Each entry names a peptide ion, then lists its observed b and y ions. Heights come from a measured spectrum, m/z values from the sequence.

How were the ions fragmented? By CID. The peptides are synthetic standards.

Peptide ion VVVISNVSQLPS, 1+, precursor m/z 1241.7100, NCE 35
1039.6146   100% <b10>
926.5306   14% <b9>
711.4399   5% <b7>
1136.6674   2% <b11>

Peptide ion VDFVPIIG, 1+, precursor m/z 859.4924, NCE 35
784.4603   100% <b7>
399.2602   69% <y4>
671.3763   24% <b6>
461.2395   9% <b4>
362.1711   3% <b3>
558.2922   3% <b5>
498.3286   2% <y5>
645.3970   2% <y6>

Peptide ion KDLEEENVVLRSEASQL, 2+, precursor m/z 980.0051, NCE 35
914.4578   100% <b16^2>
1002.5579   66% <y9>
790.4053   55% <y7>
903.4894   55% <y8>
806.9125   38% <b14^2>
1215.6692   38% <y11>
957.4524   31% <b8>
850.4285   29% <b15^2>
1169.6049   26% <b10>
1344.7118   26% <y12>
771.3939   23% <b13^2>
1056.5208   23% <b9>
1325.7059   23% <b11>
1473.7544   23% <y13>
858.3840   20% <b7>
1101.6262   18% <y10>
744.3410   15% <b6>
1541.7805   15% <b13>
915.9576   12% <y16^2>
1612.8177   11% <b14>
1602.7970   10% <y14>
1715.8810   10% <y15>
1830.9080   9% <y16>
615.2985   8% <b5>
486.2558   7% <b4>
1699.8497   6% <b15>
663.3566   5% <b11^2>
1412.7380   5% <b12>
357.2133   4% <b3>
585.3060   3% <b10^2>
634.3043   3% <y6>
706.8726   3% <b12^2>
347.1925   2% <y3>
418.2296   1% <y4>
551.3168   1% <y10^2>
801.9021   1% <y14^2>

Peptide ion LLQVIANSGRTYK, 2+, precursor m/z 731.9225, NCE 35
896.4584   100% <y8>
1009.5425   73% <y9>
825.4213   50% <y7>
355.2340   37% <b3>
618.8384   31% <y11^2>
1108.6110   31% <y10>
454.3024   29% <b4>
675.3804   24% <y12^2>
567.3250   21% <y4>
711.3784   20% <y6>
1316.7321   17% <b12>
624.3464   14% <y5>
638.4236   11% <b6>
1153.6688   11% <b11>
1052.6211   10% <b10>
1236.6696   9% <y11>
411.2238   7% <y3>
227.1754   6% <b2>
356.1928   6% <y6^2>
505.2749   6% <y9^2>
554.8091   6% <y10^2>
310.1761   4% <y2>
577.3380   4% <b11^2>
658.8697   4% <b12^2>
526.8142   3% <b10^2>
839.4985   2% <b8>
413.2143   1% <y7^2>
752.4665   1% <b7>

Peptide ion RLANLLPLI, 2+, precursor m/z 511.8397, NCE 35
681.4406   100% <b6>
342.2387   78% <y3>
682.4498   35% <y6>
446.2924   23% <b8^2>
389.7503   19% <b7^2>
891.5775   9% <b8>
568.4069   7% <y5>
455.3228   5% <y4>
341.2296   3% <b3>
245.1860   1% <y2>

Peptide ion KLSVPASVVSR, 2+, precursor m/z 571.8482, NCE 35
715.4097   100% <y7>
901.5101   48% <y9>
1014.5942   27% <y10>
428.2867   21% <b4>
814.4781   8% <y8>
242.1863   5% <b2>
358.2085   2% <y7^2>
361.2194   2% <y3>
547.3198   2% <y5>
618.3569   2% <y6>
329.2183   1% <b3>
391.7422   1% <b8^2>
881.5455   1% <b9>

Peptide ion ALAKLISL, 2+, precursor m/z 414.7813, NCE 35
644.4341   100% <y6>
610.4286   44% <b6>
219.1339   32% <y2>
185.1284   31% <b2>
697.4607   26% <b7>
132.1019   8% <y1>
573.3970   8% <y5>
349.2340   6% <b7^2>
256.1656   4% <b3>
379.2627   4% <y7^2>
497.3446   4% <b5>
332.2180   3% <y3>
384.2605   3% <b4>
445.3021   2% <y4>
322.7207   1% <y6^2>

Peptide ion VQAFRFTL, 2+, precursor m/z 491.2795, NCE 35
754.4246   100% <y6>
228.1343   28% <b2>
425.7321   21% <b7^2>
683.3875   18% <y5>
441.7452   11% <y7^2>
299.1714   9% <b3>
536.3191   5% <y4>
602.3409   5% <b5>
850.4570   5% <b7>
749.4093   4% <b6>
446.2398   3% <b4>
233.1496   2% <y2>
380.2180   2% <y3>
375.2083   1% <b6^2>
882.4832   1% <y7>

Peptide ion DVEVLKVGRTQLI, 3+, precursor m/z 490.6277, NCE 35
628.3903   100% <y11^2>
669.8906   22% <b12^2>
563.8690   8% <y10^2>
215.1026   7% <b2>
514.3348   4% <y9^2>
344.1452   2% <b3>
443.2137   2% <b4>
556.2977   2% <b5>
613.3486   2% <b11^2>

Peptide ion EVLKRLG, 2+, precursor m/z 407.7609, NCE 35
586.4035   100% <y5>
293.7054   62% <y5^2>
473.3195   62% <y4>
343.2396   50% <y6^2>
345.2245   50% <y3>
229.1183   25% <b2>

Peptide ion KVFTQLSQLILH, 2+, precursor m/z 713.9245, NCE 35
1271.7722   100% <b11>
1158.6881   73% <b10>
1199.6783   55% <y10>
823.5036   31% <y7>
269.1608   30% <y2>
1052.6099   30% <y9>
1045.6040   28% <b9>
1298.7467   18% <y11>
932.5200   15% <b8>
382.2449   14% <y3>
951.5622   14% <y8>
495.3289   13% <y4>
604.3453   9% <b5>
523.3057   8% <b9^2>
804.4614   8% <b7>
623.3875   6% <y5>
476.2867   5% <b4>
375.2391   4% <b3>
579.8477   4% <b10^2>
649.8770   4% <y11^2>
228.1707   3% <b2>
600.3428   3% <y10^2>
359.2183   2% <b6^2>
636.3897   2% <b11^2>
717.4294   2% <b6>
466.7636   1% <b8^2>
526.8086   1% <y9^2>

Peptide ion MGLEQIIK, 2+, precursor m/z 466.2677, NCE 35
800.4876   100% <y7>
630.3821   61% <y5>
743.4662   44% <y6>
785.4226   29% <b7>
189.0692   23% <b2>
260.1969   22% <y2>
501.3395   22% <y4>
302.1533   21% <b3>
672.3385   20% <b6>
372.2367   19% <y6^2>
373.2809   13% <y3>
431.1959   12% <b4>
147.1128   11% <y1>
559.2545   5% <b5>
400.7475   2% <y7^2>

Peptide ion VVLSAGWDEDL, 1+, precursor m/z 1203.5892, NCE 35
1072.4945   100% <b10>
1005.4524   85% <y9>
892.3683   73% <y8>
957.4677   45% <b9>
805.3363   39% <y7>
828.4250   34% <b8>
713.3981   30% <b7>
734.2991   27% <y6>
677.2777   14% <y5>
527.3188   7% <b6>
1104.5208   5% <y10>
470.2973   4% <b5>
491.1984   3% <y4>
399.2602   2% <b4>